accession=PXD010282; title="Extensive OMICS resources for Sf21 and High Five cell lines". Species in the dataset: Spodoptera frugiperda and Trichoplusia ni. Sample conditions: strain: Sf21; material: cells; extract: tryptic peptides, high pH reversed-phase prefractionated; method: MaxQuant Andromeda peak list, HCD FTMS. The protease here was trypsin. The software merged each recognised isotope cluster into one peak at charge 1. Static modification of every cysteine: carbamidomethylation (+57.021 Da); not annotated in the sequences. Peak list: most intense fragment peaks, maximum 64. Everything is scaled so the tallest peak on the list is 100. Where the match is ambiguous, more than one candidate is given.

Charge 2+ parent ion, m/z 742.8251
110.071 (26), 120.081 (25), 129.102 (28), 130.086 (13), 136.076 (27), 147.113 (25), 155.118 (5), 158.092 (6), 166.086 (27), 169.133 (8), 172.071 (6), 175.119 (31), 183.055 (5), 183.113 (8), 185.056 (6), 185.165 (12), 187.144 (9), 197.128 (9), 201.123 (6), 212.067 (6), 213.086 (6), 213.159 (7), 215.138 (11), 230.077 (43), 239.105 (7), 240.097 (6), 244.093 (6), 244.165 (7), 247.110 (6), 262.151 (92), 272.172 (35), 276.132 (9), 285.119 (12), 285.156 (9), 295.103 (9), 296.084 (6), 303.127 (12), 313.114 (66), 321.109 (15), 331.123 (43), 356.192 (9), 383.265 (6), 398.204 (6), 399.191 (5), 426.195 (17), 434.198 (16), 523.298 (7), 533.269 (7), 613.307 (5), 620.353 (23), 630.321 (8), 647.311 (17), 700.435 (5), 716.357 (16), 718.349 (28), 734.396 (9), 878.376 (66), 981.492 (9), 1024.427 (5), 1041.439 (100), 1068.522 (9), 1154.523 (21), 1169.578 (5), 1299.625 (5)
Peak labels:
175.119,y1 +R
262.151,y2 +S
434.198,y4 +GD
533.269,y5 +V
647.311,y6 +N
718.349,y7 +A
878.376,y8 +C
1041.439,y9 +Y
1154.523,y10 +L
230.077,b2 +DN
331.123,b3 +T
158.092,y1-NH3
212.067,b2-H2O
313.114,b3-H2O
426.195,b4-H2O
303.127,a3
187.144,internal TL-CO
197.128,internal TL-H2O
215.138,internal TL
285.156,internal ANV
136.076,Y immonium
Best hit: DNTLYCANVGDSR
ID confidence: 0.99
Modifications: only the fixed ones; Molecular formula: C59H93N19O24S; Calculated mass: 1483.6362 Da; Precursor error: -0.3 ppm; Intensity explained: 58%; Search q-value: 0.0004